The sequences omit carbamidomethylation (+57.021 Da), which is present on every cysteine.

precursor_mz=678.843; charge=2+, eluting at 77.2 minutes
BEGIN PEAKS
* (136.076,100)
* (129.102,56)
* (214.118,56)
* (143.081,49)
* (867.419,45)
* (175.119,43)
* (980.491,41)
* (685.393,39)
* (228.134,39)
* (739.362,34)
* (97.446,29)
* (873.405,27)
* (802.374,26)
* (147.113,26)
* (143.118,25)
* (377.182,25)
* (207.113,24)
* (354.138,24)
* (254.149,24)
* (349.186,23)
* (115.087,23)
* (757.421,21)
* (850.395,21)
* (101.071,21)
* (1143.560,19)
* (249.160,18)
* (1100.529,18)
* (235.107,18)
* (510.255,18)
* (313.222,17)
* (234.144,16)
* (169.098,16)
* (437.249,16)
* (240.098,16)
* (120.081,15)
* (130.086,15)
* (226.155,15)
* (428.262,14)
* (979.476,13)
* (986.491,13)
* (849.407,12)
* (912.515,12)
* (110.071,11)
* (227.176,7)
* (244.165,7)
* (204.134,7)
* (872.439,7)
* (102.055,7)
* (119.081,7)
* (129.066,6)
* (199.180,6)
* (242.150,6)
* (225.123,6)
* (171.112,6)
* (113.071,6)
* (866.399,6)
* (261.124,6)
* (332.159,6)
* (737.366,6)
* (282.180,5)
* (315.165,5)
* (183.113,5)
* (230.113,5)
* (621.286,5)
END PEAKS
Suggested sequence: AAAYIQTQFESK
ID confidence: secure
PTMs: none | Formula: C61H93N15O20 | Cleavages seen: 8 of 11 | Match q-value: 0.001 | From protein: Guanine nucleotide-binding protein G(o) subunit alpha (Gnao1, P18872) | Protein positions: 300-311 | Organism: Mus musculus | Measured neutral mass: 1355.671 Da
Matched peaks: imm(Q) (101.071) | imm(E) (102.055) | a2 (115.087) | imm(F) (120.081) | y1-H2O (129.102) | y1-NH3 (130.086) | imm(Y) (136.076) | b2 (143.081) | y1 (147.113) | internal AY-CO (207.113) | b3 (214.118) | internal QT (230.113) | y2 (234.144) | internal AY (235.107) | internal IQ (242.150) | a4 (349.186) | b4 (377.182) | y4 (510.255) | y5-NH3 (621.286) | y6 (739.362) | y7-H2O (849.407) | y7-NH3 (850.395) | y7 (867.419) | y9 (1143.560)

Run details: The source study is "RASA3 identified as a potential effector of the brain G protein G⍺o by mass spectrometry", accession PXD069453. The sample was prepared from Mus musculus. Experimental condition: material: whole brain lysate immunoprecipitate; treatment: anti-Gαo IP, GTPγS; dose: 100 µM nucleotide; extract: gel plug in-gel tryptic digest. The digestion used trypsin. Mass spectrometer: Q Exactive Plus. Fragmentation method: HCD.